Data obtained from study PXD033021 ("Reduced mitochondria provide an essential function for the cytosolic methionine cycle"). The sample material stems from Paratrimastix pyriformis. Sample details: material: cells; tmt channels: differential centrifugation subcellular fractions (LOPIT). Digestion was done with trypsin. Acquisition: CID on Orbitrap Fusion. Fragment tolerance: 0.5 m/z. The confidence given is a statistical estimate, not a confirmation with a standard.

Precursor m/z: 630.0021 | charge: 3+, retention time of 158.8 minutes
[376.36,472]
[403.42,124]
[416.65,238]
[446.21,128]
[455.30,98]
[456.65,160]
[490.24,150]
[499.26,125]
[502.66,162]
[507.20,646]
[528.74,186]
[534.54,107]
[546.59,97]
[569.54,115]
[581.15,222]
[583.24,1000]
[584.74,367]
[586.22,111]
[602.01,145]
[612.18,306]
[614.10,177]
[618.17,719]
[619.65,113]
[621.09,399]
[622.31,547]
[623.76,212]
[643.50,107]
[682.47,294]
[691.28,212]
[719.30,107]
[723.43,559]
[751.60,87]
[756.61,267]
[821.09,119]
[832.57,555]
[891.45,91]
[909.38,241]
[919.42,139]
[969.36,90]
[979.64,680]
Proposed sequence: [+229.1629]-GVWM[+15.9949]LFWTDMK[+229.1629]
Confidence: confident
Other possibilities: nothing close
Mods: a TMT 6/10/11-plex tag on the N-terminus, oxidation on M4 and a TMT 6/10/11-plex tag on K11
Molecular formula: C84[13C]8H136N16[15N]2O20S2
Monoisotopic mass: 1886.9829 Da
Cleavages seen: 7 of 10
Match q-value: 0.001
Source protein: Dolichol-phosphate mannosyltransferase subunit 1 (PAPYR_4204, A0ABQ8UKS7)
Position in protein: 229-239
Peak identities:
  583.24 b7 2+
  979.64 b6
  507.20 y2
  723.43 y4
  832.57 b5
  622.31 y3
  376.36 y1
  682.47 b9-H2O 2+
  909.38 y5
  416.65 b5 2+
  691.28 b9 2+ or a4
  528.74 y6 2+
  490.24 b6 2+ or y2-NH3
  719.30 b4
  455.30 y5 2+